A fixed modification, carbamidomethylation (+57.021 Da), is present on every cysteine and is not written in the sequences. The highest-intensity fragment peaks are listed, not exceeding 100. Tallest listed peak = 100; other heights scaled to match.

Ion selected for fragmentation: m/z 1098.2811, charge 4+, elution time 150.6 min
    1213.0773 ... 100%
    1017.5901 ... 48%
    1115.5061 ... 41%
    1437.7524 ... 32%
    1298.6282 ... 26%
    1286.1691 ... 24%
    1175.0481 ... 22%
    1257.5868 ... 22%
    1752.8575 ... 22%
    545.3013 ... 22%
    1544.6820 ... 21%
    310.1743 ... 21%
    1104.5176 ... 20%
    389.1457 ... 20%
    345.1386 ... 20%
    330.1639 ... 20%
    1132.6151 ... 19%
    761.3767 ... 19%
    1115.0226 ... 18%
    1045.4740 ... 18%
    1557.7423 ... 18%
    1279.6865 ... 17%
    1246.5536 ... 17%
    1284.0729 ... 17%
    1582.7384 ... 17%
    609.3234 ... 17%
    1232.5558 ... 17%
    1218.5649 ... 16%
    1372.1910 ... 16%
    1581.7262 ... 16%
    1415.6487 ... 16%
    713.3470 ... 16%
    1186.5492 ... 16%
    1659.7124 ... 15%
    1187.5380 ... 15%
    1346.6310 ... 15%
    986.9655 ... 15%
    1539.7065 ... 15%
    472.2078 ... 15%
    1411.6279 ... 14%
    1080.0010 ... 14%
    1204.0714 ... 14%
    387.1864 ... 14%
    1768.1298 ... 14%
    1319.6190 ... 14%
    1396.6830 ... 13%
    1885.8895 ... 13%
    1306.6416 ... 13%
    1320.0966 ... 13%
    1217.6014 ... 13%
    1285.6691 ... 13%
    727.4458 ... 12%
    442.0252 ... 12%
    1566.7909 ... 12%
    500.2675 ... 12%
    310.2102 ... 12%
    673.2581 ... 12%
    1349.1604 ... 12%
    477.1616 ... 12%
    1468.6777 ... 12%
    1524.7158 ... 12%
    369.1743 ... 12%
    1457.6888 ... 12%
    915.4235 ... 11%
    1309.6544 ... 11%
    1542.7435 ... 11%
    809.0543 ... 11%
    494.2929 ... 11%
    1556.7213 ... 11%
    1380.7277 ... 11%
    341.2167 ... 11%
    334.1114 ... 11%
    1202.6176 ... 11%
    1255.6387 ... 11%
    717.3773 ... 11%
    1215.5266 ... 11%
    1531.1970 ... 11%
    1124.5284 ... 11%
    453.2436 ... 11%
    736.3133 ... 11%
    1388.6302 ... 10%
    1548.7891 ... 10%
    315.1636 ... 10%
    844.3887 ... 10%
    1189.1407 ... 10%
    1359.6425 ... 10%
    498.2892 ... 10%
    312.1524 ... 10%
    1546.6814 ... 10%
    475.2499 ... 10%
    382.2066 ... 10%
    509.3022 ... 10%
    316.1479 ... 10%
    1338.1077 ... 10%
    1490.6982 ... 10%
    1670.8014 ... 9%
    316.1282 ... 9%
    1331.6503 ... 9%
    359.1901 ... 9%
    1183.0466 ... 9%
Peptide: LESLLNYQTMICDITGLPVANASLLDEGTAAAEAMQLCHR
Match confidence: 0.90
Could also be: -
PTMs: only the fixed ones; Formula: C186H305N51O63S4; Share of listed intensity explained: 34%; Bond coverage: 17 of 39; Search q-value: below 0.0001; Protein: Glycine cleavage system P protein (GLDC, A0A671UIU6); Position in protein: 186-225; Taxon: Sparus aurata; Precursor neutral mass: 4389.095 Da; Stretches of unproven order: L1-S3, L4-I11, C12-D13, I14-L17, P18-V19, A20-A22, G28-T29, A32-E33, Q36-L37, C38-R40
Fragment matches: 472.2078 [y3], 713.3470 [y5], 844.3887 [y6], 915.4235 [y7], 1115.5061 [y9], 1186.5492 [y10], 1257.5868 [y11], 1415.6487 [y13], 1544.6820 [y14], 1659.7124 [y15], 1885.8895 [y17], 986.9655 [y18^2], 1115.0226 [y21^2], 1213.0773 [y23^2], 809.0543 [y23^3], 1542.7435 [y29^2], 330.1639 [b3], 1581.7262 [b13], 1204.0714 [y23-H2O^2], 1396.6830 [y27-NH3^2], 312.1524 [b3-H2O], 310.2102 [int. LPV], 315.1636 [int. TAAA], 341.2167 [int. LLN], 382.2066 [int. PVAN], 387.1864 [int. DITG], 389.1457 [int. ICD], 453.2436 [int. PVANA], 1582.7384 [b13 13C]

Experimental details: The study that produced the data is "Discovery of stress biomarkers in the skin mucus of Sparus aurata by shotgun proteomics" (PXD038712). In terms of species, the sample is from Sparus aurata. Sample conditions: material: skin mucus; treatment: hypoxia. Digestion enzyme: trypsin. Source instrument: Q Exactive.